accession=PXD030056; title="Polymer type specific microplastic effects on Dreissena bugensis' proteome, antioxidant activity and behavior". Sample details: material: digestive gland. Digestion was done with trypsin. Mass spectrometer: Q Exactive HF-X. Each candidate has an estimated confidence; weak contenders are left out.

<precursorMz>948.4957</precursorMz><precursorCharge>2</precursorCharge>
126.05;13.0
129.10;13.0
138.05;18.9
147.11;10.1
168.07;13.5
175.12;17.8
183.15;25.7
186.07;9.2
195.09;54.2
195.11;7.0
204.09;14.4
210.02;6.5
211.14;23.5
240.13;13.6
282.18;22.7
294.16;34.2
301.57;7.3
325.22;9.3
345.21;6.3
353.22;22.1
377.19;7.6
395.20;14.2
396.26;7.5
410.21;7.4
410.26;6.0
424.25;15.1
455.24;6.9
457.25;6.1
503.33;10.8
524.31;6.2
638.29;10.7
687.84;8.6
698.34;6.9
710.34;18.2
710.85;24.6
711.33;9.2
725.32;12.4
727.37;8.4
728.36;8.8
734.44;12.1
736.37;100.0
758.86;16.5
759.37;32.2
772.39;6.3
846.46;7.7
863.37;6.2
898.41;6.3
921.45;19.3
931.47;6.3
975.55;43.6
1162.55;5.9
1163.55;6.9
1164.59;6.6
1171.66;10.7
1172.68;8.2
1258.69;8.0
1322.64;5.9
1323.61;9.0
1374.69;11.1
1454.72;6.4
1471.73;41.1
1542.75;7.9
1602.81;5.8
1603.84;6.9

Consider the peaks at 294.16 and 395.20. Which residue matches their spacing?
Gap: 101.04 | Match: threonine (T) | Residue mass: 101.05

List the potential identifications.
GHVTQDSPVPGSPLYTIK
Confidence in the match: 0.99

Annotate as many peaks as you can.
y1-H2O (129.10) | y1 (147.11) | b2 (195.09) | b3 (294.16) | b4-H2O (377.19) | b4 (395.20) | y4 (524.31) | b6 (638.29) | b7 (725.32) | y6 (734.44) | b15-H2O++ (759.37) | b9 (921.45) | y9 (975.55) | b12 (1162.55) | b12 isotope (1163.55) | y11 (1171.66) | y12 (1258.69) | y15 (1602.81)

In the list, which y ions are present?
y1, y4, y6, y9, y11, y12 and y15.